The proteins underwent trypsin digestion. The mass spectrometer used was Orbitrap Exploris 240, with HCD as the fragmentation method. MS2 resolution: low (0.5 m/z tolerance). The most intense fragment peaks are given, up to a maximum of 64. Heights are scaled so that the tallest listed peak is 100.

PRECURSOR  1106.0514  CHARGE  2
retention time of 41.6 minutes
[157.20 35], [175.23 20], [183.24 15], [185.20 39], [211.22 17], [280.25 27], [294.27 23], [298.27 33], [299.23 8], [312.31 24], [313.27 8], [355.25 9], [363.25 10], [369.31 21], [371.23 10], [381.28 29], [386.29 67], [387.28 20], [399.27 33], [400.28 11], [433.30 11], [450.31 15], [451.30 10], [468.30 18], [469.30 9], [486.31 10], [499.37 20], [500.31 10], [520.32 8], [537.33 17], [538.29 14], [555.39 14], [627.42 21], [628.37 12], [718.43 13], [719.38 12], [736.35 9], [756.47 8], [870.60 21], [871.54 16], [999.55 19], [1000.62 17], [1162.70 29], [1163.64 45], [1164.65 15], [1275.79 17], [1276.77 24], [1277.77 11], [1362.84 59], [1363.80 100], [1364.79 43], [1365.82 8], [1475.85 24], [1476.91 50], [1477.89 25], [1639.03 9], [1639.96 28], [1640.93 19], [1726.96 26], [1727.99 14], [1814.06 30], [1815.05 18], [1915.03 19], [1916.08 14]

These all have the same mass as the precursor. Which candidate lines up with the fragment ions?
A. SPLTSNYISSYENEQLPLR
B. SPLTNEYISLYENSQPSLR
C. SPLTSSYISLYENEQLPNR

Best fit: C

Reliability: 99%
Peak annotations: 175.23 y1, 386.29 y3, 499.37 y4, 627.42 y5, 756.47 y6, 870.60 y7, 999.55 y8, 1162.70 y9, 1275.79 y10, 1362.84 y11, 1475.85 y12, 1639.03 y13, 185.20 b2, 298.27 b3, 399.27 b4, 486.31 b5, 736.35 b7, 369.31 y3-NH3, 280.25 b3-H2O, 381.28 b4-H2O, 468.30 b5-H2O, 555.39 b6-H2O, 718.43 b7-H2O, 157.20 a2, 371.23 a4, 387.28 y3 isotope, 400.28 b4 isotope